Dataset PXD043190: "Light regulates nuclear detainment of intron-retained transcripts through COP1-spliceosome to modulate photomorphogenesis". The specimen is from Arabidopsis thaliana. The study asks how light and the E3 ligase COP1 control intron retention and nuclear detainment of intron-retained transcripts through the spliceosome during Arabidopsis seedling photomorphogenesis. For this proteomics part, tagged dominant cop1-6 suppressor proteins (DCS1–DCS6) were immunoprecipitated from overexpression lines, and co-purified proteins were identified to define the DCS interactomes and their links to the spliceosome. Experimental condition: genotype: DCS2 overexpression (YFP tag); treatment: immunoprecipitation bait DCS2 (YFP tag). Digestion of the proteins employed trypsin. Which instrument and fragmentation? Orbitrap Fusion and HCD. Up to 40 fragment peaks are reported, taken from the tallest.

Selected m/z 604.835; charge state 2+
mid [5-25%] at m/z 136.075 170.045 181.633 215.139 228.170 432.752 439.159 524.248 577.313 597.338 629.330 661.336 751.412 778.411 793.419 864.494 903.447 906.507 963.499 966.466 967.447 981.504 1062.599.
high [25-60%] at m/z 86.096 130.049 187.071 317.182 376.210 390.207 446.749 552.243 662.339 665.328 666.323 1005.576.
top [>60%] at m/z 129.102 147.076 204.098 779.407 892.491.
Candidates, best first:
  VKEGDHIIIGQ (prob. 50%)
  VKEGDHLIIGQ (prob. 50%)
Fragment assignments (first sequence):
m/z 204.098: y2
m/z 892.491: b8
m/z 147.076: y1
m/z 779.407: b7
m/z 187.071: y2-NH3
m/z 1005.576: b9
m/z 666.323: b6
m/z 86.096: Imm-L/I
m/z 130.049: y1-NH3
m/z 446.749: b8++
m/z 390.207: b7++
m/z 317.182: y3
m/z 981.504: y9
m/z 864.494: a8
m/z 778.411: y7-NH3
m/z 751.412: a7
m/z 1062.599: b10
m/z 439.159: int(EGDH)
m/z 963.499: y9-H2O
m/z 228.170: b2